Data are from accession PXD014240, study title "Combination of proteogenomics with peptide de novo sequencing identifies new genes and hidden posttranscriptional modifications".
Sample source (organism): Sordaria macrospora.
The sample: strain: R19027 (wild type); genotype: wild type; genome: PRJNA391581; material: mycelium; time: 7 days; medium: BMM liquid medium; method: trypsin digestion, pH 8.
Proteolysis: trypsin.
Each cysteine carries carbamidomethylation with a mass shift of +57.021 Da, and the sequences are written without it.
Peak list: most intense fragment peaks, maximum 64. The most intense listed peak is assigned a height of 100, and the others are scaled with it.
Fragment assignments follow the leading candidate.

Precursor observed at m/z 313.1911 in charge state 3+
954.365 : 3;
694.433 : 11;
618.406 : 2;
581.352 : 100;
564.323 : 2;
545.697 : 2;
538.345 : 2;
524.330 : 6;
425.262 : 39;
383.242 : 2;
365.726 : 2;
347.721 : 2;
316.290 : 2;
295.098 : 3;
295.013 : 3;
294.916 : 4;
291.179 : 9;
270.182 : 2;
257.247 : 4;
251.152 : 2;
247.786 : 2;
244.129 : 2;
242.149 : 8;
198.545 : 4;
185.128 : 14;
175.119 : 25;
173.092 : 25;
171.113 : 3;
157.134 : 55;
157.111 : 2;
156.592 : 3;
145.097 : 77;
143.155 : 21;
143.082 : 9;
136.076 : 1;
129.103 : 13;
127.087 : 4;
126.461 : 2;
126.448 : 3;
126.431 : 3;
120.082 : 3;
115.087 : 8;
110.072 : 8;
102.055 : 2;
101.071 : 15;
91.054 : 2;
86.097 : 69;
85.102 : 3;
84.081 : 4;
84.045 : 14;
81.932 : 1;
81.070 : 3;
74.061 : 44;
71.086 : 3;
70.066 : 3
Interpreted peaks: {"175.119": "y(1)", "156.592": "y(2)^2", "425.262": "y(3)", "524.330": "y(4)", "581.352": "y(5)", "291.179": "y(5)^2", "694.433": "y(6)", "347.721": "y(6)^2", "383.242": "y(7)^2", "173.092": "b(2)", "244.129": "b(3)", "564.323": "y(5)-NH3", "74.061": "a(1)", "145.097": "a(2)", "115.087": "internal AA-CO", "143.082": "internal AA", "157.134": "internal AL-CO", "171.113": "internal LG", "185.128": "internal AL", "242.149": "internal ALG", "251.152": "internal LH", "270.182": "internal LGV", "86.097": "imm L/I", "110.072": "imm H"}
Suggested sequence: TAALGVLHR - confident, 99%
Mods: none | Theoretical neutral mass: 936.5505 Da | Mass error: +1.0 ppm | Intensity explained: 79% | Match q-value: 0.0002 | Protein match: 26S proteasome regulatory subunit RPN2 (SMACR_08623, A0A8S8ZDR2) | Protein positions: 481-489 | Termini: one end was not made by the enzyme